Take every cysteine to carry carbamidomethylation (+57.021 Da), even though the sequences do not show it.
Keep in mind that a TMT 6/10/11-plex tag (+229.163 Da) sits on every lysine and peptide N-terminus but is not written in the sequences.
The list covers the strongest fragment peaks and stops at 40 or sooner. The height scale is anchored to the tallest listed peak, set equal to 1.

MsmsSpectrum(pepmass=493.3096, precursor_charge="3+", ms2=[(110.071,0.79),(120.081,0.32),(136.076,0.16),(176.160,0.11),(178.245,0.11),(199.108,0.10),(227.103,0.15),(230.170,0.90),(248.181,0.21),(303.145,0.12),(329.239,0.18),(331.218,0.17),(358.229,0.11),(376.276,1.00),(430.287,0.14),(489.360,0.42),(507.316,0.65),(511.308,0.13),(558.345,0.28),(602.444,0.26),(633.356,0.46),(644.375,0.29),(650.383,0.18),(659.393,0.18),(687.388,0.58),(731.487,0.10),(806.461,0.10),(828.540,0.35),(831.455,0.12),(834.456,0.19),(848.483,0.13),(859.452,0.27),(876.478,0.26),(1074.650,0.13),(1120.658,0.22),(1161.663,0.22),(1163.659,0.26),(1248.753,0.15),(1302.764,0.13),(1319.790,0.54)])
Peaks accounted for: 136.076 -> Imm-Y | 230.170 -> whole tag | 331.218 -> b1 | 376.276 -> y1 | 489.360 -> y2 | 602.444 -> y3 | 633.356 -> b3-17 | 650.383 -> b3 | 731.487 -> y4 | 828.540 -> y5 | 848.483 -> a5 | 859.452 -> b5-17 | 876.478 -> b5
Sequence: TYRPELIK
ID confidence: very high
Formula: C63[13C]8H118N14[15N]2O17
Theoretical neutral mass: 1476.9070 Da
Precursor error: -0.0 ppm
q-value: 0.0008
Protein: D-aminoacyl-tRNA deacylase 1 (DTD1, Q8TEA8)
Organism: Homo sapiens
Neutral mass: 1476.907 Da
Residues whose order the peaks leave open: Y2-R3

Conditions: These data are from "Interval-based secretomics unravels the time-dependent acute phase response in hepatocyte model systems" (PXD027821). The sample was prepared from Homo sapiens. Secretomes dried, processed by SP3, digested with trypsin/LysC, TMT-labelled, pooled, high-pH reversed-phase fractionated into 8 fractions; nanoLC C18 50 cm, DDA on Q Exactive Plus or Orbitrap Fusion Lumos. Sample details: material: secretome (cell culture supernatant). Peptides were generated by digestion with trypsin.